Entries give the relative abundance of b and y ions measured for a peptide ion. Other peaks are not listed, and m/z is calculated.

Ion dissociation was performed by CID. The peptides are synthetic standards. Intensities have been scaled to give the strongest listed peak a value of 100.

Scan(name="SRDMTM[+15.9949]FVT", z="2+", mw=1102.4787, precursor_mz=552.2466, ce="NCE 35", x=np.array([1016.454, 984.428, 885.359, 860.353, 745.326, 738.291, 614.285, 591.255, 513.238, 492.717, 490.208, 443.183, 369.649, 366.202, 359.167, 296.131, 244.140, 219.134]), I=np.array([0.1, 6.5, 5.8, 0.4, 0.1, 3.1, 0.4, 0.8, 0.9, 100.0, 1.0, 7.0, 0.3, 1.0, 0.1, 0.1, 0.5, 1.6]), ann=["y8", "b8", "b7", "y7", "y6", "b6", "y5", "b5", "y4", "b8 2+", "b4", "b7 2+", "b6 2+", "y3", "b3", "b5 2+", "b2", "y2"])

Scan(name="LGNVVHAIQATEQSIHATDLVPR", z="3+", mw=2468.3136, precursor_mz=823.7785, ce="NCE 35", x=np.array([1665.855, 1561.833, 1537.797, 1466.760, 1448.749, 1365.712, 1361.717, 1236.670, 1233.659, 1178.622, 1108.611, 1104.616, 1099.582, 1093.090, 1043.556, 1021.579, 1003.568, 994.021, 935.992, 932.531, 925.492, 908.495, 889.973, 885.468, 849.950, 833.431, 804.473, 781.420, 771.436, 769.402, 733.884, 724.878, 700.399, 691.389, 683.360, 681.362, 620.352, 618.838, 617.333, 599.351, 554.809, 511.293, 502.288, 484.324, 483.293, 454.751, 402.740, 386.222, 384.224, 371.240, 346.198, 300.179, 285.156, 272.172]), I=np.array([0.2, 2.6, 1.3, 1.0, 0.2, 1.8, 2.9, 3.1, 5.6, 2.1, 11.7, 2.4, 31.2, 2.6, 50.9, 9.4, 8.8, 100.0, 7.2, 7.7, 39.4, 39.1, 30.2, 18.9, 23.2, 3.3, 21.0, 6.2, 30.4, 5.7, 7.6, 6.5, 17.7, 16.9, 4.5, 1.4, 16.3, 6.5, 3.0, 8.7, 2.3, 3.0, 3.6, 43.2, 5.4, 8.4, 1.2, 0.4, 5.8, 5.1, 0.7, 1.4, 3.3, 10.5]), ann=["y15", "b15", "y14", "y13", "b14", "y12", "b13", "y11", "b12", "y22 2+", "y10", "b11", "b21 2+", "y20 2+", "y19 2+", "y9", "b10", "y18 2+", "b18 2+", "b9", "y17 2+", "y8", "y16 2+", "b17 2+", "b16 2+", "y15 2+", "b8", "b15 2+", "y7", "y14 2+", "y13 2+", "b14 2+", "y6", "b7", "y12 2+", "b13 2+", "b6", "y11 2+", "b12 2+", "y5", "y10 2+", "y9 2+", "b10 2+", "y4", "b5", "y8 2+", "b8 2+", "y7 2+", "b4", "y3", "b7 2+", "y5 2+", "b3", "y2"])

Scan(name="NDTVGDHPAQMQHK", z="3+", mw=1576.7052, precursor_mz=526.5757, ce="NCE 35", x=np.array([976.478, 907.390, 839.419, 836.353, 742.366, 739.301, 732.338, 716.307, 674.825, 671.329, 647.778, 624.301, 602.242, 583.748, 574.767, 546.256, 543.271, 518.228, 488.743, 487.215, 454.199, 430.193, 420.213, 418.680, 412.230, 370.154, 336.168, 331.125, 284.172, 230.077]), I=np.array([0.1, 0.2, 0.9, 0.1, 0.1, 0.8, 5.5, 2.7, 100.0, 1.3, 0.1, 61.5, 0.8, 0.5, 78.0, 3.3, 0.8, 2.9, 8.8, 1.1, 0.9, 4.5, 6.0, 0.4, 11.9, 0.4, 0.3, 7.6, 0.2, 17.2]), ann=["y8", "b9", "y7", "b8", "y6", "b7", "y13 2+", "b13 2+", "y12 2+", "y5", "b12 2+", "y11 2+", "b6", "b11 2+", "y10 2+", "y9 2+", "y4", "b10 2+", "y8 2+", "b5", "b9 2+", "b4", "y7 2+", "b8 2+", "y3", "b7 2+", "y5 2+", "b3", "y2", "b2"])

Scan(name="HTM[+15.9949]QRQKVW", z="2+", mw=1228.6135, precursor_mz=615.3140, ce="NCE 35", x=np.array([1092.562, 1025.531, 991.514, 926.463, 844.479, 798.368, 716.420, 670.309, 546.785, 514.208, 513.269, 496.261, 463.735, 432.261, 422.743, 386.149, 304.166, 239.114, 205.097]), I=np.array([4.6, 1.5, 14.7, 11.3, 9.9, 7.2, 8.2, 7.7, 35.1, 18.8, 100.0, 6.0, 55.9, 25.0, 17.5, 1.5, 9.9, 24.0, 3.9]), ann=["y8", "b8", "y7", "b7", "y6", "b6", "y5", "b5", "y8 2+", "b4", "b8 2+", "y7 2+", "b7 2+", "y3", "y6 2+", "b3", "y2", "b2", "y1"])